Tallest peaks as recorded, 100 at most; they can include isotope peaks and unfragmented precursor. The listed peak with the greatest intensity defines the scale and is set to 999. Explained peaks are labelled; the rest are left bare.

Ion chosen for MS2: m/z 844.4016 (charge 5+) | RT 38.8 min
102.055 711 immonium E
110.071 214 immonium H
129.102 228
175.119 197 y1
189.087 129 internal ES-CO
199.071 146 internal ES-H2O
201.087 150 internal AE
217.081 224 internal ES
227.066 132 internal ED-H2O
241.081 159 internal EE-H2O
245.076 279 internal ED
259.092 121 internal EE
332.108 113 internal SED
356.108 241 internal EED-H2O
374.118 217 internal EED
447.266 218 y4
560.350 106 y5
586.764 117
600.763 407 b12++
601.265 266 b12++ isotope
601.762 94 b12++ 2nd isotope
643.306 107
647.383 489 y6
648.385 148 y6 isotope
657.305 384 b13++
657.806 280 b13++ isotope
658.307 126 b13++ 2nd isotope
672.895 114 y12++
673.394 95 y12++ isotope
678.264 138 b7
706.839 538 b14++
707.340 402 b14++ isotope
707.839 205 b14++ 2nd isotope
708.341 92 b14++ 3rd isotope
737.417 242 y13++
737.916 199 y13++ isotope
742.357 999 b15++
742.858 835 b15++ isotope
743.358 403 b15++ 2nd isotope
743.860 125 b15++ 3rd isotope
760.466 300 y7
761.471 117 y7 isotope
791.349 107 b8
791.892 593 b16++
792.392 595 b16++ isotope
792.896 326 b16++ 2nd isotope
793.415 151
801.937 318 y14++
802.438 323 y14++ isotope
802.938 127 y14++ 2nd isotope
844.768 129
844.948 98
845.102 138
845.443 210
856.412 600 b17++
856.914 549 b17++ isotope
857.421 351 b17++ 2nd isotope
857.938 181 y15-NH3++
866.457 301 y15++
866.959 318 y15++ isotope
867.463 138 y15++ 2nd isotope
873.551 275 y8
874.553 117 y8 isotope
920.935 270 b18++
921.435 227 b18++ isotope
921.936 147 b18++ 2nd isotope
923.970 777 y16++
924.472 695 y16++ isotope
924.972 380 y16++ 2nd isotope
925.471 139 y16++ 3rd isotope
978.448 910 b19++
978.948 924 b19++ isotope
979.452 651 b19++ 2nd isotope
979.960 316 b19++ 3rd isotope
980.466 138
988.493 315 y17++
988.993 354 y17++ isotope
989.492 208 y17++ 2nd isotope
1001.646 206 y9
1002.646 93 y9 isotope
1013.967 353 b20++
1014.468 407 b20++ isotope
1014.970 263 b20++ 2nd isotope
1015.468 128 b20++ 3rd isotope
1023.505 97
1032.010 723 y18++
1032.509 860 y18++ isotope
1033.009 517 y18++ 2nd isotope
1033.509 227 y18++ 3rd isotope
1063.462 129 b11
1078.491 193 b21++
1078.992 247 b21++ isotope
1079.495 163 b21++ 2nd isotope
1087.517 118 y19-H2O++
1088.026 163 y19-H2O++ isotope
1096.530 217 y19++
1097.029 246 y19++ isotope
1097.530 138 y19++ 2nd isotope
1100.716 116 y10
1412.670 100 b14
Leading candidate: C[Pyro-carbamidomethyl]GSGPVHISGQHLVAVEEDAESEDEEEEDVKLLSISGKR [65%]
Measured neutral mass: 4216.972 Da

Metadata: Species: Homo sapiens. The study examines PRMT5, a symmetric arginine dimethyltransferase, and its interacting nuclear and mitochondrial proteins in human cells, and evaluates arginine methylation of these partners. Proteins were cut into peptides with trypsin. Mass spectrometer: Orbitrap Exploris 240. Fragmentation method: HCD.